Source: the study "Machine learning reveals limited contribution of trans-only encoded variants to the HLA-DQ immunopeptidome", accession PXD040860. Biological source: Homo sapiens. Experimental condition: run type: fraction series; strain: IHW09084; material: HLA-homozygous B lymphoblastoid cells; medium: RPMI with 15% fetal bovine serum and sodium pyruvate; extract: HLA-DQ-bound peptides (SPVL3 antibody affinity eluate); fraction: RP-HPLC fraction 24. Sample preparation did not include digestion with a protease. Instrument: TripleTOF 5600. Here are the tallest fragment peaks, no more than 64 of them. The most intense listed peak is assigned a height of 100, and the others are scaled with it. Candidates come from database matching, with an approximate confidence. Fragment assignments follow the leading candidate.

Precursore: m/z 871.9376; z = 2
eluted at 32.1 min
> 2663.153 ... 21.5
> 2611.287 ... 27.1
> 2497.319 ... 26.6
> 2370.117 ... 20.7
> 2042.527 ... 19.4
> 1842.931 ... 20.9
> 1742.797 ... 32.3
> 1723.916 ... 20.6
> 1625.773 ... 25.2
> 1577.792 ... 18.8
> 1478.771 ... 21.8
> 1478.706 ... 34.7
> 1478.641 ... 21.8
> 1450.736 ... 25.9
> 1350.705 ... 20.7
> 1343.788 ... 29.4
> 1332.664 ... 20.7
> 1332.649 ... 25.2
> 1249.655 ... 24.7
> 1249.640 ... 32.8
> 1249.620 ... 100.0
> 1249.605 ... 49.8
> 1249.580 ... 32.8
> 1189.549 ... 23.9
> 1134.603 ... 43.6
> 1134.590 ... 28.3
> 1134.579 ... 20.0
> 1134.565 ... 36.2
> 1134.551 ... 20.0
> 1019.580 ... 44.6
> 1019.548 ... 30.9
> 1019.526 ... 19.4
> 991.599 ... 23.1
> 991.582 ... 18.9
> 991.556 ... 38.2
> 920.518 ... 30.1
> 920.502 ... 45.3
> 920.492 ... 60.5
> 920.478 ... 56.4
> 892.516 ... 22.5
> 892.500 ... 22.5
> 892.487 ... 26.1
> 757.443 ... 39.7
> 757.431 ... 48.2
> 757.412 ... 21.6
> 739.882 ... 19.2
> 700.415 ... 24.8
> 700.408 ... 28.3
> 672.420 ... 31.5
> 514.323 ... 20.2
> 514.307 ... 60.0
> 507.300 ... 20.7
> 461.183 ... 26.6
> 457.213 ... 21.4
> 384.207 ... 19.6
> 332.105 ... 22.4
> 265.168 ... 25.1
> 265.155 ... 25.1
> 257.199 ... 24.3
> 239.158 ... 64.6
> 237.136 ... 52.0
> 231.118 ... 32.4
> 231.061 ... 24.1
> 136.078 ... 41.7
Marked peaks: 265.155 y2, 514.307 b4, 700.415 b6, 757.431 b7, 920.502 b8, 1019.580 b9, 1134.590 b10, 1249.620 b11, 1478.706 b13, 739.882 b13^2, 1625.773 b14, 237.136 b2-NH3, 384.207 b3-NH3, 1332.664 b12-H2O, 672.420 a6, 892.500 a8, 1450.736 a13, 136.078 imm Y
Best match: PRFISVGYVDDTQFV, probability 0.99
Formula: C81H119N19O24; Monoisotopic mass: 1741.8675 Da; Error: -4.0 ppm; Intensity explained: 34%; Bond coverage: 9 of 14; Order taken from the database: P1-I4, S5-V6, T12-Q13